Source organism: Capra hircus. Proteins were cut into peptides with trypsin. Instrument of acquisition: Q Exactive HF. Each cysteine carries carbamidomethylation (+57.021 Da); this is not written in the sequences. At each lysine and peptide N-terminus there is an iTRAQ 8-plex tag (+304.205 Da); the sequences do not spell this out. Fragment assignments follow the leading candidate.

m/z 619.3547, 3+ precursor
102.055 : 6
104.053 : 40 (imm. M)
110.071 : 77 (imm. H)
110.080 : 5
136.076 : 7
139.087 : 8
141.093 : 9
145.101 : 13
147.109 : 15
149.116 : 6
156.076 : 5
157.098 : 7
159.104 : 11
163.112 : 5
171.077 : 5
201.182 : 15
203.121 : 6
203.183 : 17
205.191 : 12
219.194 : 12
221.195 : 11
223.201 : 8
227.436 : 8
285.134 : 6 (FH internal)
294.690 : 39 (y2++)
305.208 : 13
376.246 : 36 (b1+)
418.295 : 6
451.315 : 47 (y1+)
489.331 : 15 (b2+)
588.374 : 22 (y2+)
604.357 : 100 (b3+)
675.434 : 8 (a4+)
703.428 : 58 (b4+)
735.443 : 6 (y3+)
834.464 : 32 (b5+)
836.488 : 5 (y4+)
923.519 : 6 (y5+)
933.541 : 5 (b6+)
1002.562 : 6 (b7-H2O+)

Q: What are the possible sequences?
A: ALDVMVSTFHK
P(correct): 99%

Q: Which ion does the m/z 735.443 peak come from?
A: m/z 735.443 = y3+; the last 3 residues (FHK), charge 1+.

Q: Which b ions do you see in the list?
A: b1, b2, b3, b4, b5 and b6.

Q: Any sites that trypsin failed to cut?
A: The peptide contains none.